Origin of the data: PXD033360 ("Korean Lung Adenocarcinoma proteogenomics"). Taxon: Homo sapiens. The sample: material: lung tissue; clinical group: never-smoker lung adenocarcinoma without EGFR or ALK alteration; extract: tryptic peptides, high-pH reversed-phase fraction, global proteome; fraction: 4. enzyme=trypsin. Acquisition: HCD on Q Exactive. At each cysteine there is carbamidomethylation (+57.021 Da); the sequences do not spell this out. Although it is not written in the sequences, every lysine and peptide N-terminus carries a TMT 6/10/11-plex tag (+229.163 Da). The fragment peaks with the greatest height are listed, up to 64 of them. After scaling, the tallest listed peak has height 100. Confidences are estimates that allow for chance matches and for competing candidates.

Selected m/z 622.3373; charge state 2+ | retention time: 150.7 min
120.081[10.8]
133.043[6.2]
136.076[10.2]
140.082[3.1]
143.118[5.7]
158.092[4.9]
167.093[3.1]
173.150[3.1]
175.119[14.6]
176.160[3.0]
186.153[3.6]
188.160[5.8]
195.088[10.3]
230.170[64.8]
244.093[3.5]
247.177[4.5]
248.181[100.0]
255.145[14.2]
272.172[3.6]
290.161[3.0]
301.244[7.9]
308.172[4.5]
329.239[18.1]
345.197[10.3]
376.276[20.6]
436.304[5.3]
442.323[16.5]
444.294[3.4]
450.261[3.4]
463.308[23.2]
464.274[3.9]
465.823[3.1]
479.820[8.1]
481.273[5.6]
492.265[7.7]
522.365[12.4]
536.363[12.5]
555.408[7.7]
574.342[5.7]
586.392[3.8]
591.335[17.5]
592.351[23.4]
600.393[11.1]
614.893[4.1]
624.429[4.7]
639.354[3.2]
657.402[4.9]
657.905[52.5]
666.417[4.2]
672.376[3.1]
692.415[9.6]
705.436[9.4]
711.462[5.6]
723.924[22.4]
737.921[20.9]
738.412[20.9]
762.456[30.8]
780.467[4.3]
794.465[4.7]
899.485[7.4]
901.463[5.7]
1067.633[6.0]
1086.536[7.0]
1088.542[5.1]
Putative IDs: {"DFVFYAPR": "good, 90%"}
PTMs: only the fixed ones
Molecular formula: C58[13C]4H87N12[15N]O14
Monoisotopic mass: 1242.6600 Da
Precursor mass error: +0.0 ppm
Share of listed intensity explained: 23%
Bonds covered: 6 of 7
Observed mass: 1242.660 Da
Cleavage: one end was not made by the enzyme
Peak labels:
120.081[10.8] [imm F]
133.043[6.2] [none]
136.076[10.2] [imm Y]
140.082[3.1] [none]
143.118[5.7] [none]
158.092[4.9] [y1-NH3]
167.093[3.1] [none]
173.150[3.1] [none]
175.119[14.6] [y1]
176.160[3.0] [none]
186.153[3.6] [none]
188.160[5.8] [none]
195.088[10.3] [none]
230.170[64.8] [cleaved tag]
244.093[3.5] [none]
247.177[4.5] [none]
248.181[100.0] [none]
255.145[14.2] [y2-NH3]
272.172[3.6] [y2]
290.161[3.0] [none]
301.244[7.9] [none]
308.172[4.5] [none]
329.239[18.1] [none]
345.197[10.3] [b1]
376.276[20.6] [none]
436.304[5.3] [none]
442.323[16.5] [none]
444.294[3.4] [none]
450.261[3.4] [none]
463.308[23.2] [none]
464.274[3.9] [a2]
465.823[3.1] [none]
479.820[8.1] [none]
481.273[5.6] [none]
492.265[7.7] [b2]
522.365[12.4] [none]
536.363[12.5] [none]
555.408[7.7] [none]
574.342[5.7] [none]
586.392[3.8] [none]
591.335[17.5] [b3]
592.351[23.4] [none]
600.393[11.1] [none]
614.893[4.1] [none]
624.429[4.7] [none]
639.354[3.2] [none]
657.402[4.9] [none]
657.905[52.5] [none]
666.417[4.2] [none]
672.376[3.1] [none]
692.415[9.6] [none]
705.436[9.4] [none]
711.462[5.6] [none]
723.924[22.4] [none]
737.921[20.9] [none]
738.412[20.9] [none]
762.456[30.8] [none]
780.467[4.3] [none]
794.465[4.7] [none]
899.485[7.4] [y7]
901.463[5.7] [b5]
1067.633[6.0] [none]
1086.536[7.0] [none]
1088.542[5.1] [none]